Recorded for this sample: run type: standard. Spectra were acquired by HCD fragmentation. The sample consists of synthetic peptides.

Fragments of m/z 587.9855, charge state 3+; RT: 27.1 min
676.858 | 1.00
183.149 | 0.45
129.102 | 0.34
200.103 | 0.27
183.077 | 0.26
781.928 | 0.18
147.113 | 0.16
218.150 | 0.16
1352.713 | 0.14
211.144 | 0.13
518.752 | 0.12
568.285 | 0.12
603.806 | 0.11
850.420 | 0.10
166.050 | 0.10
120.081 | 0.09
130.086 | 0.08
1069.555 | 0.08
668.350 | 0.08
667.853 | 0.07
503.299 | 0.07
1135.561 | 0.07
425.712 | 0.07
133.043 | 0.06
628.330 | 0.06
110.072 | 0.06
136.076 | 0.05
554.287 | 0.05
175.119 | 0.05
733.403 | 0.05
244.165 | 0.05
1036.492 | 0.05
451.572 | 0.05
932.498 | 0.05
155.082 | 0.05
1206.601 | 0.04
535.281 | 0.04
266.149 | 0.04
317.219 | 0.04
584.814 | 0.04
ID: AQPIPSVHGRTDWVAK
Estimated confidence: 99%
Mods: none | Elemental formula: C79H124N24O22 | Calculated mass: 1760.9322 Da | Intensity explained: 75% | Bond coverage: 11 of 15 | Residues whose order the peaks leave open: A1-Q2, G9-D12
Peak annotations: 110.072: immonium H | 129.102: y1-H2O | 130.086: y1-NH3 | 147.113: y1 | 183.077: b2-NH3 | 183.149: internal-PI-CO | 200.103: b2 | 211.144: internal-PI | 218.150: y2 | 317.219: y3 | 503.299: y4 | 535.281: y9++ | 584.814: y10++ | 628.330: y11++ | 667.853: y12-H2O++ | 668.350: y12-NH3++ | 676.858: y12++ | 733.403: y13++ | 781.928: y14++ | 932.498: y8 | 1069.555: y9 | 1352.713: y12